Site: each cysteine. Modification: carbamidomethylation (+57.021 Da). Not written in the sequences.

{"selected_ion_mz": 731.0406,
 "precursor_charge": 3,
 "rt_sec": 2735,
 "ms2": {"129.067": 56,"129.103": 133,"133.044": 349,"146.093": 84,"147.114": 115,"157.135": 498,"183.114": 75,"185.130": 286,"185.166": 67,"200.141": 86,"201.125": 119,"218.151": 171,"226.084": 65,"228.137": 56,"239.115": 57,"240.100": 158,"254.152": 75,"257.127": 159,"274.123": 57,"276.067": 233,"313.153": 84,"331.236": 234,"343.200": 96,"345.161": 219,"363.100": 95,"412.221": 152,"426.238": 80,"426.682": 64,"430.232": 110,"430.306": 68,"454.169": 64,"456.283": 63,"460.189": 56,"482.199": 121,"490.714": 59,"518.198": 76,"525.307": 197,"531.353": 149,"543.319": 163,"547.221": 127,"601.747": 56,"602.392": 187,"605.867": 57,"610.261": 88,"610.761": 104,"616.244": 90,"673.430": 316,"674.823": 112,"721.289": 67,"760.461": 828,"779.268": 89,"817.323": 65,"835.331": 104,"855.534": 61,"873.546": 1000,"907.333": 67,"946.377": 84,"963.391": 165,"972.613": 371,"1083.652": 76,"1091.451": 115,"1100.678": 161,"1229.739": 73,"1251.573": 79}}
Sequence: ALCDSSSNQQQVLSAATVIAK (confidence 99%)
Mods: only the fixed ones | Chemical formula: C90H155N27O34S | Calculated monoisotopic mass: 2190.0950 Da | Precursor mass error: +2.2 ppm | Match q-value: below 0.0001 | Source protein: Talin-1 isoform X1 (LOC113499982, A0A7E5W6Y1) | Observed mass: 2190.100 Da
Assigned peaks:
| m/z | ion |
|---|---|
| 129.103 | y1-H2O |
| 133.044 | imm C(cam) |
| 147.114 | y1 |
| 157.135 | a2 |
| 185.130 | b2 |
| 200.141 | y2-H2O |
| 201.125 | y2-NH3 |
| 218.151 | y2 |
| 228.137 | int. QV |
| 257.127 | int. QQ |
| 274.123 | int. LC |
| 276.067 | int. CD |
| 331.236 | y3 |
| 343.200 | int. LSAA |
| 345.161 | b3 |
| 363.100 | int. CDS |
| 430.306 | y4 |
| 460.189 | b4 |
| 531.353 | y5 |
| 547.221 | b5 |
| 602.392 | y6 |
| 605.867 | y12-H2O++ |
| 616.244 | b6-H2O |
| 673.430 | y7 |
| 721.289 | b7 |
| 760.461 | y8 |
| 817.323 | b8-H2O |
| 835.331 | b8 |
| 855.534 | y9-H2O |
| 873.546 | y9 |
| 963.391 | b9 |
| 972.613 | y10 |
| 1083.652 | y11-NH3 |
| 1091.451 | b10 |
| 1100.678 | y11 |

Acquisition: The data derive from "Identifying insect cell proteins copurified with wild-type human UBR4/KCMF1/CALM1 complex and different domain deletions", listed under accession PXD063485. The sample is from Trichoplusia ni. Sample conditions: strain: High Five cells; material: purified recombinant human UBR4/KCMF1/CALM1 complex with copurified insect proteins; extract: HisTrap affinity and size-exclusion purification. Cleavage enzyme: trypsin. Instrument: Orbitrap Exploris 480; fragmentation: HCD.